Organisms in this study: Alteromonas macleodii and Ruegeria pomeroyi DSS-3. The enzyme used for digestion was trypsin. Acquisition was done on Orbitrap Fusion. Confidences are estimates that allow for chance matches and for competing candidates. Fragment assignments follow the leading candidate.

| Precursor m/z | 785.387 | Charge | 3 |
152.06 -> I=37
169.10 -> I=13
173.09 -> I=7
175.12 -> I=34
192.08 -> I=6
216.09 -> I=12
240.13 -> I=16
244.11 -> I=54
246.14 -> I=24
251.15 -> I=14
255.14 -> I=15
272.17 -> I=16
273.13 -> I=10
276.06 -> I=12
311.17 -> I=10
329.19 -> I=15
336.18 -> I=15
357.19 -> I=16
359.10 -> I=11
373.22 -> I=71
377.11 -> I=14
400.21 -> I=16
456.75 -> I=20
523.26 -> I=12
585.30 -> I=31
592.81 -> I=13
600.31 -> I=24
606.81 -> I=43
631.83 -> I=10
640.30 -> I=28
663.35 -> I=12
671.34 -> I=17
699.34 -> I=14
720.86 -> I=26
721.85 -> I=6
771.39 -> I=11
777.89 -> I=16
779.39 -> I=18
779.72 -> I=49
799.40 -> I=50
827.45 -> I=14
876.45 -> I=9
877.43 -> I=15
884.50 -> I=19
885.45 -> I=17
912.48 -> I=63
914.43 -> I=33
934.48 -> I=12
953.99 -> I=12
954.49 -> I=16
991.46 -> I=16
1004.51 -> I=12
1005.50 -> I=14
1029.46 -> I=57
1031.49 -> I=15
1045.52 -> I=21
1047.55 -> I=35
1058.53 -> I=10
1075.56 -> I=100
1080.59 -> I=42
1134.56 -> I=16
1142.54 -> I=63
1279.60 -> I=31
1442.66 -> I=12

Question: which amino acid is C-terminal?
R, that is, arginine.

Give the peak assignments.
175.12 y1, 272.17 y2, 373.22 y3, 585.30 y5, 699.34 y6, 914.43 y8, 1029.46 y9, 1142.54 y10, 1279.60 y11, 640.30 y11++, 1442.66 y12, 600.31 b6, 671.34 b7, 336.18 b7++, 799.40 b8, 400.21 b8++, 912.48 b9, 456.75 b9++, 1075.56 b10, 606.81 b11++, 663.35 b12++, 720.86 b13++, 777.89 b14++, 991.46 b18++, 255.14 y2-NH3, 1058.53 b10-NH3, 1047.55 a10, 779.39 precursor-H2O+++, 779.72 precursor-NH3+++, 251.15 internal HL

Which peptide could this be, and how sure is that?
RVTGGEAQLYHLDNTNPDTPR (99%)

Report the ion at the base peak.
That's b10 at m/z 1075.56, in other words the first 10 residues (RVTGGEAQLY), charge 1+.

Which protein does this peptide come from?
CobN (SPO2863, Q5LPI5, Ruegeria pomeroyi), residues 963 to 983.